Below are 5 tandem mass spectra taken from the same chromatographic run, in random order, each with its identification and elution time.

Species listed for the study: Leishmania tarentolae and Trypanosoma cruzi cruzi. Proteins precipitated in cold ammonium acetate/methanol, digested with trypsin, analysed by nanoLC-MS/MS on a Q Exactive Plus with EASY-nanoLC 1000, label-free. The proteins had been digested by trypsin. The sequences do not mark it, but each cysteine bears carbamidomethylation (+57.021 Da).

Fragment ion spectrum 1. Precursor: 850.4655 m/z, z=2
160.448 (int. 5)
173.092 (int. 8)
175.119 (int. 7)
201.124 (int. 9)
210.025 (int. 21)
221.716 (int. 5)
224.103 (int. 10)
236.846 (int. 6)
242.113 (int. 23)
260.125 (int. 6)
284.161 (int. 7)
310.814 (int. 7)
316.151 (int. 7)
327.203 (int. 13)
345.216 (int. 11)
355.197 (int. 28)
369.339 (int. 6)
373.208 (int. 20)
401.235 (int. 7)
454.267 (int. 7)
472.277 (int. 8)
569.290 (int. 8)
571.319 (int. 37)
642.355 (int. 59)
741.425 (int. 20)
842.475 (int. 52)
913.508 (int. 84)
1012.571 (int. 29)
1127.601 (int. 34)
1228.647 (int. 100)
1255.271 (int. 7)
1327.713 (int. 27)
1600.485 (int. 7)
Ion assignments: y1 at 175.12, y5 at 571.32, y6 at 642.36, y7 at 741.43, y8 at 842.48, y9 at 913.51, y10 at 1012.57, y11 at 1127.60, y12 at 1228.65, y13 at 1327.71, b2 at 173.09, b3 at 260.13, b4 at 373.21, b5 at 472.28, b3-H2O at 242.11, b4-H2O at 355.20, b5-H2O at 454.27, internal SL at 201.12, internal VTD at 316.15
Rank 1: ATSLVTDVATVAPEVAR (prob. 99%)
Retention time: 118.6 min

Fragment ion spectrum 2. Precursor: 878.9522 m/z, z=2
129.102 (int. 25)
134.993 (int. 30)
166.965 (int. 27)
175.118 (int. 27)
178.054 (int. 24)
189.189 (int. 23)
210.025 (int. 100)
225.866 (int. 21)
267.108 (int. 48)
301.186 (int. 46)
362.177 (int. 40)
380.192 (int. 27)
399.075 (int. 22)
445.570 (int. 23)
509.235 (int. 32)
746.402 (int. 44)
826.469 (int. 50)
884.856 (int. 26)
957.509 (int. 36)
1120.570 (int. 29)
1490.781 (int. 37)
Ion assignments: y3 at 301.19, y8 at 826.47, y9 at 957.51, y10 at 1120.57, y13 at 1490.78, b2 at 267.11, b3 at 380.19, b4 at 509.24, y1-H2O at 129.10, b3-H2O at 362.18
Rank 1: HELEKYMPDISIGPK (prob. 99%)
Retention time: 100.3 min

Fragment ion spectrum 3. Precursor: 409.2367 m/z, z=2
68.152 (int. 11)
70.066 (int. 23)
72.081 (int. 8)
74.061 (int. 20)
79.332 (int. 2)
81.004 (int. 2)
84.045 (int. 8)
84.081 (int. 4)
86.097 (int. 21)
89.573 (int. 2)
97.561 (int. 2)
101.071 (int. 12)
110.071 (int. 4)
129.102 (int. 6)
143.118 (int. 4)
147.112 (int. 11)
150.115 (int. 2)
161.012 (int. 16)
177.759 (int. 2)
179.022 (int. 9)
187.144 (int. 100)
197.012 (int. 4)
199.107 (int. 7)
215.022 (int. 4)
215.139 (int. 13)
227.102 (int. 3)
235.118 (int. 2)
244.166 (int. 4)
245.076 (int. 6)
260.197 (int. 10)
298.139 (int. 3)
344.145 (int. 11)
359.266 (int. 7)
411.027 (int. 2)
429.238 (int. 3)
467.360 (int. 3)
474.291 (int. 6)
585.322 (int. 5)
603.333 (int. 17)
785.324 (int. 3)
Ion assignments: y1 at 147.11, y2 at 260.20, y3 at 359.27, y4 at 474.29, y5 at 603.33, b2 at 215.14, y1-H2O at 129.10, y5-H2O at 585.32, a1 at 74.06, a2 at 187.14, internal ED at 245.08, internal EDV at 344.15, imm V at 72.08, imm E-H2O at 84.05, imm K-NH3 at 84.08, imm L/I at 86.10
Rank 1: TLEDVLK (prob. 99%)
Retention time: 77.8 min

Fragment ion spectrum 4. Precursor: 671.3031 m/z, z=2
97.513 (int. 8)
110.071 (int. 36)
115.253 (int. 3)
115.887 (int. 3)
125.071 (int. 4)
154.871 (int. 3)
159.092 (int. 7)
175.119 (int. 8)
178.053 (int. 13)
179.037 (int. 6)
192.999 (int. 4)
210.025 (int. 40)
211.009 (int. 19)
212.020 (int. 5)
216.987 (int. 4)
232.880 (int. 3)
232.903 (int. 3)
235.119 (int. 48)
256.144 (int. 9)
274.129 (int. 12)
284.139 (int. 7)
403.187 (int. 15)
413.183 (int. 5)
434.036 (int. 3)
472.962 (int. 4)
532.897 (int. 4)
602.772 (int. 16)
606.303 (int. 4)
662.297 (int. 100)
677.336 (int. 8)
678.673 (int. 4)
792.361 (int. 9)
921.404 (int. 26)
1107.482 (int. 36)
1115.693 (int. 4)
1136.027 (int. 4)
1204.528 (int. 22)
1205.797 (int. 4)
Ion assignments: y1 at 175.12, y5 at 606.30, y6 at 677.34, y7 at 792.36, y8 at 921.40, y9 at 1107.48, y10 at 1204.53, y10 2+ at 602.77, b2 at 235.12, b3-H2O at 403.19, precursor-H2O 2+ at 662.30, internal PW-CO at 256.14, internal PW at 284.14, internal PWE at 413.18, imm H at 110.07, imm W at 159.09
Rank 1: HPWEDAASSWR (prob. 99%)
Retention time: 84.3 min

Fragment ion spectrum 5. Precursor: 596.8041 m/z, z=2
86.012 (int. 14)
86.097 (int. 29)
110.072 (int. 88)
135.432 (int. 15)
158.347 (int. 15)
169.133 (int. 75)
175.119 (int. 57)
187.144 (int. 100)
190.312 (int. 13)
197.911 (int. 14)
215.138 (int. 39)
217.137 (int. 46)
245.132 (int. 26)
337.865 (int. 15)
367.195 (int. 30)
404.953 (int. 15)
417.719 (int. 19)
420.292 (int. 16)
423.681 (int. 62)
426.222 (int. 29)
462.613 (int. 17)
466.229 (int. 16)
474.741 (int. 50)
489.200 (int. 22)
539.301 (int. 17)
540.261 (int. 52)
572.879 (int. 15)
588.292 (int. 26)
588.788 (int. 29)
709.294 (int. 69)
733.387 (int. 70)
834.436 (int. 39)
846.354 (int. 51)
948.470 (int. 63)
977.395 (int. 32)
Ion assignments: y1 at 175.12, y3 at 426.22, y4 at 539.30, y6 at 733.39, y6 2+ at 367.20, y7 at 834.44, y7 2+ at 417.72, y8 at 948.47, y8 2+ at 474.74, y9 2+ at 540.26, b2 at 245.13, y8-NH3 2+ at 466.23, a2 at 217.14, precursor-NH3 2+ at 588.29, imm L/I at 86.10, imm H at 110.07, precursor-NH3 2+ isotope at 588.79
Rank 1: LMNTHGIHNR (prob. 99%)
Retention time: 28.3 min